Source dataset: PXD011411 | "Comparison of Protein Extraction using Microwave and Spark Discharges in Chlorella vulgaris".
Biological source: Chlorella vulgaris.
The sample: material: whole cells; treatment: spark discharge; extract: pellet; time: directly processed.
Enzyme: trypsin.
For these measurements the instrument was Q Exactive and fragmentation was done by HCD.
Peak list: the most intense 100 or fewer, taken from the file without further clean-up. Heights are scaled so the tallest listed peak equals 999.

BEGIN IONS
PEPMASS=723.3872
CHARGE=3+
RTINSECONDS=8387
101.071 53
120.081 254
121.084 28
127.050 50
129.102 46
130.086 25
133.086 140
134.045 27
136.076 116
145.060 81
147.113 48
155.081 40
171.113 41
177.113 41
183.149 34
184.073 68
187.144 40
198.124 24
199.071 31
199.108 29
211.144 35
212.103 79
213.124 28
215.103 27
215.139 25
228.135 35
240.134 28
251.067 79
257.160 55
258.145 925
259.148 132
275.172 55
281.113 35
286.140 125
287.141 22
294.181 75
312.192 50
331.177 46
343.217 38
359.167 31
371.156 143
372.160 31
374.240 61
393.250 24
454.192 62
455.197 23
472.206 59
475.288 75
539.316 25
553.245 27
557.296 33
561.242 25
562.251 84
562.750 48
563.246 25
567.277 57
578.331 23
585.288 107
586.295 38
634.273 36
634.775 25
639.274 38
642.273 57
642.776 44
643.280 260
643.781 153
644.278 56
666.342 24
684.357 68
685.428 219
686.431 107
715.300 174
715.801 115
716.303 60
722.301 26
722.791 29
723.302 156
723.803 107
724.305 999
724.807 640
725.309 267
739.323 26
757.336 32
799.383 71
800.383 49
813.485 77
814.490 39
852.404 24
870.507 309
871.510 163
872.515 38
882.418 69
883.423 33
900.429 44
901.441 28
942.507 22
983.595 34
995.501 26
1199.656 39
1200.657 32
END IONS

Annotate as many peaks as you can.
147.113 y1+ +K, 275.172 y2+ +Q, 374.240 y3+ +V, 475.288 y4+ +T, 685.428 y6+ +PL, 343.217 y6++, 813.485 y8+ +GA, 870.507 y9+ +G, 983.595 y10+ +L, 1199.656 y12+ +DT, 286.140 b2+ +(+57.02)-DL, 757.336 b7+, 129.102 y1-H2O+, 130.086 y1-NH3+, 257.160 y2-H2O+, 739.323 b7-H2O+, 852.404 b8-H2O+, 145.060 a1+, 258.145 a2+, 228.135 internal LGG, 294.181 internal LPT-H2O, 312.192 internal LPT, 371.156 internal PTGD, 472.206 internal PTGDT, 539.316 internal PLTVQ, 585.288 internal PTGDTL, 101.071 imm. Q, 259.148 a2+ isotope, 287.141 b2+ isotope, 372.160 internal PTGD isotope, 586.295 internal PTGDTL isotope, 686.431 y6+ isotope, 814.490 y8+ isotope, 871.510 y9+ isotope, 872.515 y9+ 2nd isotope, 1200.657 y12+ isotope

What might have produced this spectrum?
(+57.02)-DLPTGDTLVDTLGGAPLTVQK (85%); alternatively none of these (15%)

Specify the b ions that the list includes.
b2 and b7.

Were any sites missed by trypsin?
Missed cleavages: none.

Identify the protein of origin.
FAS1 domain-containing protein (D9Q98_005864, A0A9D4TXN0), residues 330 to 350.

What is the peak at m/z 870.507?
That's y9+ at m/z 870.507, in other words the last 9 residues (GGAPLTVQK), charge 1+.